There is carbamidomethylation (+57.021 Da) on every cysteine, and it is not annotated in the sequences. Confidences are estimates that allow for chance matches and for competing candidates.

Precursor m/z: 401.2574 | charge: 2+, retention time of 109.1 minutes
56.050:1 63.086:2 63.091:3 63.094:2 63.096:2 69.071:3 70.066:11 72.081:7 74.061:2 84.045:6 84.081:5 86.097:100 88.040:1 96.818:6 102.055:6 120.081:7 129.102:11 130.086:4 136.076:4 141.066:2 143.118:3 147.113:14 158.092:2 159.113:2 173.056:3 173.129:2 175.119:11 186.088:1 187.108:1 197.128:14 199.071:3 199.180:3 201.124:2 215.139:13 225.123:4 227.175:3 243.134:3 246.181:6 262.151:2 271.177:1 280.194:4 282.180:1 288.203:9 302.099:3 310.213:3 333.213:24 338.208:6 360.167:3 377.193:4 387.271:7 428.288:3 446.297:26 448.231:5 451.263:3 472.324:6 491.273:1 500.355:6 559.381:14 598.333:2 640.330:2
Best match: ELILSVK (very high)
PTMs: none; Formula: C37H68N8O11; Precursor mass error: -0.6 ppm; Cleavages seen: 5 of 6; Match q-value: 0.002
What each peak is: imm(L/I) at 86.097 | y4 at 446.297 | y3 at 333.213 | y1 at 147.113 | y5 at 559.381 | a2 at 215.139 | y1-H2O at 129.102 | imm(V) at 72.081 | y2 at 246.181 | b3-H2O at 338.208 | a1 at 102.055 | imm(E-H2O) at 84.045 | imm(K-NH3) at 84.081 | y5(2+) at 280.194 | b2-H2O at 225.123 | y1-NH3 at 130.086 | internal LI-CO at 199.180 | internal LI at 227.175 | b2 at 243.134 | y4-H2O at 428.288 | internal SV-CO at 159.113 | internal LS-CO at 173.129 | internal LS at 201.124 | internal SV at 187.108

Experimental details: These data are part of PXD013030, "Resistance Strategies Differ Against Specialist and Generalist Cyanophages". Recorded for this sample: organism: Synechococcus; treatment: uninfected. Digested with trypsin. The instrument was Q Exactive, and the fragmentation method was HCD.